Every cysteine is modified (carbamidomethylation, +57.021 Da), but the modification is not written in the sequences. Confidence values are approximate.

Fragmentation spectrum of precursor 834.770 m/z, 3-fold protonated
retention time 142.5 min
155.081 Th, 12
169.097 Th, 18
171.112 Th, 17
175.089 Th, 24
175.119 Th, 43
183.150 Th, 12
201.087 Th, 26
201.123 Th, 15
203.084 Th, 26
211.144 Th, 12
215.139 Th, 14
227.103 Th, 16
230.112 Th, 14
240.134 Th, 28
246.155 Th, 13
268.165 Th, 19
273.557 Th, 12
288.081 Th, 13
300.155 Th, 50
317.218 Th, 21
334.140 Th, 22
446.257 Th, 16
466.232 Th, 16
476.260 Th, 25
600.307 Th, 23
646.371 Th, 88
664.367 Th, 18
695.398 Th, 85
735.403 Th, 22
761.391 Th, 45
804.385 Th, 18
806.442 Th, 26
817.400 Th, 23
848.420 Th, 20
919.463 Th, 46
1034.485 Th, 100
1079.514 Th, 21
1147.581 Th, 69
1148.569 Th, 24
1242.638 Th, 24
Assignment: IEKPAAVEAFDAILDASDGIMVAR
Estimated confidence: 0.90
Runners-up: none close
Elemental formula: C110H180N28O36S; Calculated mass: 2501.2836 Da; Explained intensity: 59%; Protein match: Pyruvate kinase (pyk, Q5LMG3); Organism: Ruegeria pomeroyi; Residues whose order the peaks leave open: I1-A12, G19-I20, M21-V22
Assignments:
155.081 Th, 12 [unknown]
169.097 Th, 18 [internal-PA]
171.112 Th, 17 [internal-AV]
175.089 Th, 24 [unknown]
175.119 Th, 43 [y1]
183.150 Th, 12 [unknown]
201.087 Th, 26 [internal-EA]
201.123 Th, 15 [unknown]
203.084 Th, 26 [unknown]
211.144 Th, 12 [unknown]
215.139 Th, 14 [a2]
227.103 Th, 16 [unknown]
230.112 Th, 14 [unknown]
240.134 Th, 28 [internal-PAA]
246.155 Th, 13 [y2]
268.165 Th, 19 [unknown]
273.557 Th, 12 [unknown]
288.081 Th, 13 [unknown]
300.155 Th, 50 [internal-AVE]
317.218 Th, 21 [unknown]
334.140 Th, 22 [internal-AFD]
446.257 Th, 16 [b9-H2O^2]
466.232 Th, 16 [unknown]
476.260 Th, 25 [y4]
600.307 Th, 23 [unknown]
646.371 Th, 88 [y6]
664.367 Th, 18 [unknown]
695.398 Th, 85 [unknown]
735.403 Th, 22 [unknown]
761.391 Th, 45 [y7]
804.385 Th, 18 [unknown]
806.442 Th, 26 [unknown]
817.400 Th, 23 [unknown]
848.420 Th, 20 [y8]
919.463 Th, 46 [y9]
1034.485 Th, 100 [y10]
1079.514 Th, 21 [unknown]
1147.581 Th, 69 [y11]
1148.569 Th, 24 [unknown]
1242.638 Th, 24 [b12]

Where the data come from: Species in the dataset: Alteromonas macleodii and Ruegeria pomeroyi DSS-3. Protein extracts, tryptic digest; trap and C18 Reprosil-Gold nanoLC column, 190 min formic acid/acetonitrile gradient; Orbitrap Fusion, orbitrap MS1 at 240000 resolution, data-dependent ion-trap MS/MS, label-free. The protein sample was treated with trypsin for digestion. The experiment used Orbitrap Fusion as its mass spectrometer.